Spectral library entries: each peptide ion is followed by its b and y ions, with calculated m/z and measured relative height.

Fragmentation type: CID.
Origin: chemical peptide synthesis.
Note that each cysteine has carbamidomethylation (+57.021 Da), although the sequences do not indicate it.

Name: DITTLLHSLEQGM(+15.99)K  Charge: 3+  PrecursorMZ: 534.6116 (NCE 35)
176.088 : 1 = y_3++
229.118 : 9 = b_2
240.118 : 1 = y_4++
294.148 : 1 = y_2
304.639 : 1 = y_5++
330.166 : 2 = b_3
351.170 : 1 = y_3
361.181 : 1 = y_6++
397.724 : 1 = b_7++
404.697 : 1 = y_7++
431.214 : 1 = b_4
441.240 : 1 = b_8++
473.227 : 3 = y_8++
479.228 : 2 = y_4
497.782 : 4 = b_9++
529.769 : 1 = y_9++
544.298 : 1 = b_5
562.303 : 1 = b_10++
586.311 : 5 = y_10++
608.271 : 4 = y_5
626.333 : 2 = b_11++
636.834 : 15 = y_11++
657.382 : 1 = b_6
687.358 : 100 = y_12++
721.355 : 1 = y_6
728.361 : 1 = b_13++
794.441 : 1 = b_7
808.387 : 3 = y_7
881.473 : 1 = b_8
945.446 : 1 = y_8
994.557 : 1 = b_9
1058.530 : 1 = y_9
1123.599 : 1 = b_10

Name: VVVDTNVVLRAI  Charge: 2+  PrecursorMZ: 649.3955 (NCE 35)
199.144 : 3 = b_2
203.139 : 3 = y_2
298.213 : 2 = b_3
359.240 : 22 = y_3
392.756 : 1 = y_7++
413.239 : 2 = b_4
443.279 : 1 = y_8++
472.324 : 18 = y_4
514.287 : 2 = b_5
548.330 : 100 = b_10++
550.327 : 9 = y_10++
571.393 : 19 = y_5
583.848 : 81 = b_11++
599.861 : 1 = y_11++
628.330 : 4 = b_6
670.461 : 5 = y_6
727.398 : 13 = b_7
784.504 : 5 = y_7
826.467 : 10 = b_8
885.552 : 4 = y_8
939.551 : 17 = b_9
1000.579 : 10 = y_9
1095.652 : 17 = b_10
1099.647 : 16 = y_10
1166.689 : 5 = b_11
1198.715 : 1 = y_11

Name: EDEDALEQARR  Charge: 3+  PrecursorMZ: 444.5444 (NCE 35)
166.114 : 1 = y_2++
175.119 : 6 = y_1
245.077 : 5 = b_2
265.662 : 14 = y_4++
330.183 : 96 = y_5++
331.220 : 12 = y_2
374.119 : 5 = b_3
386.725 : 100 = y_6++
402.257 : 3 = y_3
422.243 : 68 = y_7++
479.757 : 53 = y_8++
489.146 : 12 = b_4
530.316 : 4 = y_4
544.278 : 31 = y_9++
560.183 : 11 = b_5
579.257 : 1 = b_10++
601.792 : 7 = y_10++
659.358 : 5 = y_5
673.268 : 1 = b_6
772.442 : 1 = y_6
802.310 : 1 = b_7
843.480 : 1 = y_7

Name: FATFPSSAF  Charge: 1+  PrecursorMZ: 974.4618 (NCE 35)
320.160 : 1 = b_3
324.155 : 1 = y_3
411.187 : 1 = y_4
467.229 : 1 = b_4
508.240 : 100 = y_5
564.282 : 1 = b_5
651.314 : 3 = b_6
655.309 : 19 = y_6
738.346 : 8 = b_7
756.356 : 5 = y_7
809.383 : 32 = b_8
827.393 : 1 = y_8

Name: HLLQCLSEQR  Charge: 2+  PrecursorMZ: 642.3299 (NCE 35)
251.150 : 38 = b_2
303.178 : 15 = y_2
326.665 : 1 = b_5++
364.234 : 7 = b_3
383.207 : 2 = b_6++
396.687 : 2 = y_6++
432.220 : 4 = y_3
460.716 : 1 = y_7++
491.245 : 1 = b_8++
492.293 : 16 = b_4
517.258 : 1 = y_8++
519.252 : 14 = y_4
555.274 : 1 = b_9++
573.800 : 4 = y_9++
632.336 : 13 = y_5
652.324 : 2 = b_5
765.408 : 8 = b_6
792.367 : 19 = y_6
852.440 : 3 = b_7
920.425 : 34 = y_7
981.482 : 13 = b_8
1033.510 : 100 = y_8
1109.541 : 3 = b_9
1146.594 : 14 = y_9

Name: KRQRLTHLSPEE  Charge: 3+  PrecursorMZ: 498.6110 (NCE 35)
148.060 : 3 = y_1
207.135 : 1 = b_3++
277.103 : 1 = y_2
285.185 : 1 = b_4++
285.203 : 1 = b_2
341.727 : 1 = b_5++
356.169 : 7 = y_6++
374.156 : 28 = y_3
392.251 : 1 = b_6++
406.693 : 9 = y_7++
413.262 : 1 = b_3
460.780 : 3 = b_7++
461.188 : 9 = y_4
463.235 : 1 = y_8++
517.323 : 12 = b_8++
541.285 : 1 = y_9++
560.839 : 35 = b_9++
569.363 : 1 = b_4
574.272 : 1 = y_5
609.365 : 4 = b_10++
673.886 : 100 = b_11++
683.365 : 7 = y_11++
711.331 : 1 = y_6
783.495 : 1 = b_6
920.554 : 1 = b_7
925.463 : 1 = y_8

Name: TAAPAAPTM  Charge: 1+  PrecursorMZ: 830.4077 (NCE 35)
244.129 : 1 = b_3
251.106 : 1 = y_2
341.182 : 3 = b_4
348.159 : 22 = y_3
412.219 : 5 = b_5
419.196 : 8 = y_4
483.256 : 73 = b_6
490.233 : 1 = y_5
580.309 : 2 = b_7
587.286 : 100 = y_6
658.323 : 29 = y_7
681.357 : 7 = b_8
729.360 : 1 = y_8

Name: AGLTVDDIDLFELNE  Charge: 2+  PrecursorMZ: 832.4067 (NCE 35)
242.150 : 1 = b_3
262.103 : 9 = y_2
343.198 : 1 = b_4
375.187 : 11 = y_3
442.266 : 3 = b_5
504.230 : 53 = y_4
557.293 : 3 = b_6
651.298 : 52 = y_5
672.320 : 4 = b_7
764.383 : 12 = y_6
785.404 : 25 = b_8
879.409 : 28 = y_7
900.431 : 16 = b_9
992.494 : 4 = y_8
1013.515 : 57 = b_10
1107.520 : 3 = y_9
1160.583 : 100 = b_11
1222.547 : 9 = y_10
1289.626 : 31 = b_12
1321.616 : 2 = y_11
1402.710 : 23 = b_13
1422.663 : 2 = y_12
1516.753 : 3 = b_14

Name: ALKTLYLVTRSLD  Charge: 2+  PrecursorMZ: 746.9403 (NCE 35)
247.129 : 1 = y_2
313.223 : 4 = b_3
334.161 : 1 = y_3
402.235 : 1 = y_7++
402.255 : 1 = b_7++
414.271 : 8 = b_4
490.262 : 19 = y_4
502.313 : 3 = b_9++
527.355 : 19 = b_5
540.308 : 1 = y_9++
580.364 : 24 = b_10++
591.310 : 36 = y_5
623.880 : 46 = b_11++
654.880 : 45 = y_11++
680.422 : 100 = b_12++
690.378 : 59 = y_6
690.419 : 59 = b_6
711.422 : 4 = y_12++
803.462 : 55 = y_7
803.503 : 55 = b_7
902.571 : 19 = b_8
966.525 : 65 = y_8
1003.619 : 11 = b_9
1079.609 : 30 = y_9
1159.720 : 12 = b_10
1180.657 : 44 = y_10
1246.752 : 4 = b_11
1308.752 : 3 = y_11
1359.836 : 1 = b_12

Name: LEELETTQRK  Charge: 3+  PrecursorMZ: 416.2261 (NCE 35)
147.113 : 1 = y_1
152.111 : 1 = y_2++
216.140 : 1 = y_3++
243.134 : 13 = b_2
266.664 : 1 = y_4++
303.214 : 1 = y_2
317.188 : 4 = y_5++
372.177 : 2 = b_3
381.709 : 1 = y_6++
431.272 : 1 = y_3
438.251 : 8 = y_7++
485.261 : 2 = b_4
502.772 : 100 = y_8++
532.320 : 1 = y_4
567.293 : 48 = y_9++
614.303 : 1 = b_5
633.368 : 1 = y_5
715.351 : 1 = b_6
762.410 : 1 = y_6
816.399 : 1 = b_7
875.495 : 1 = y_7

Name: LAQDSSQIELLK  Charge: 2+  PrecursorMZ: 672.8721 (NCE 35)
260.197 : 8 = y_2
313.187 : 7 = b_3
372.237 : 2 = y_6++
373.281 : 21 = y_3
415.753 : 1 = y_7++
428.214 : 14 = b_4
459.269 : 1 = y_8++
502.324 : 31 = y_4
515.246 : 13 = b_5
516.782 : 3 = y_9++
580.812 : 100 = y_10++
602.278 : 5 = b_6
615.408 : 32 = y_5
616.330 : 27 = y_11++
730.337 : 7 = b_7
743.466 : 15 = y_6
830.498 : 37 = y_7
843.421 : 16 = b_8
917.530 : 35 = y_8
972.463 : 16 = b_9
1032.557 : 60 = y_9
1085.547 : 16 = b_10
1160.616 : 12 = y_10
1198.631 : 25 = b_11

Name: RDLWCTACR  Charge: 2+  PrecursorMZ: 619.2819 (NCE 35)
175.119 : 5 = y_1
254.121 : 1 = y_4++
272.135 : 43 = b_2
286.153 : 2 = b_4++
334.136 : 1 = y_5++
335.150 : 6 = y_2
366.168 : 1 = b_5++
385.219 : 11 = b_3
406.187 : 10 = y_3
416.692 : 2 = b_6++
427.176 : 1 = y_6++
452.211 : 1 = b_7++
483.718 : 1 = y_7++
507.234 : 19 = y_4
532.226 : 2 = b_8++
541.231 : 1 = y_8++
571.299 : 35 = b_4
667.265 : 29 = y_5
731.329 : 24 = b_5
832.377 : 23 = b_6
853.344 : 36 = y_6
903.414 : 55 = b_7
966.428 : 100 = y_7
1063.445 : 46 = b_8
1081.455 : 59 = y_8

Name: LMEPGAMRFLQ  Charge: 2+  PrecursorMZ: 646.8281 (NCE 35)
245.132 : 16 = b_2
260.160 : 3 = y_2
374.174 : 25 = b_3
407.229 : 3 = y_3
411.718 : 2 = y_7++
460.245 : 50 = y_8++
471.227 : 3 = b_4
517.252 : 3 = b_9++
524.766 : 21 = y_9++
528.249 : 2 = b_5
563.330 : 10 = y_4
573.794 : 16 = b_10++
590.286 : 6 = y_10++
599.286 : 22 = b_6
694.370 : 30 = y_5
730.326 : 4 = b_7
765.408 : 3 = y_6
822.429 : 4 = y_7
886.427 : 5 = b_8
919.482 : 100 = y_8
1033.496 : 6 = b_9
1048.524 : 13 = y_9
1146.580 : 24 = b_10
1179.565 : 1 = y_10

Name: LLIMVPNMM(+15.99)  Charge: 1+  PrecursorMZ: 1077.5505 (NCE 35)
340.259 : 1 = b_3
411.137 : 2 = y_3
471.300 : 2 = b_4
508.189 : 100 = y_4
570.368 : 6 = b_5
607.258 : 9 = y_5
667.421 : 1 = b_6
738.298 : 6 = y_6
781.464 : 2 = b_7
851.382 : 3 = y_7
912.505 : 21 = b_8
964.466 : 1 = y_8